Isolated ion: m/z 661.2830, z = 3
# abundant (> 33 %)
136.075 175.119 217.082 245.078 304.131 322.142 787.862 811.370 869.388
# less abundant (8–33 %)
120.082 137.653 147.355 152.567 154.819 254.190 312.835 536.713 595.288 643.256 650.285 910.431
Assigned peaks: [(120.082, "immonium F"), (136.075, "immonium Y"), (175.119, "y1+"), (217.082, "a2+"), (245.078, "b2+"), (536.713, "b9++"), (595.288, "y5+"), (650.285, "y11++"), (787.862, "y14++"), (811.370, "y7+"), (869.388, "y15++"), (910.431, "y8+")]
ID: DEYGFAHN(+0.98)HVSEGAYER
ID confidence: probable
Also possible: none in contention
Modifications: deamidation on N8; Monoisotopic mass: 1980.8238 Da; Error: +1.7 ppm; Share of listed intensity explained: 68%; Cleavages seen: 7 of 16; Source protein: Probable beta-glucosidase A (bglA, Q2UUD6); Organism: Aspergillus oryzae; Observed mass: 1980.827 Da

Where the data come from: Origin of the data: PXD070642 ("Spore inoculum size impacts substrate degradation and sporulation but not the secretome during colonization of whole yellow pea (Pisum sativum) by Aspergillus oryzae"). The study covers Lathyrus oleraceus and Aspergillus oryzae RIB40. Sample conditions: material: aqueous extract of colonized pea; time: 7 days; medium: whole yellow pea (solid-state fermentation). Digested with trypsin. The instrument was Orbitrap Exploris 480.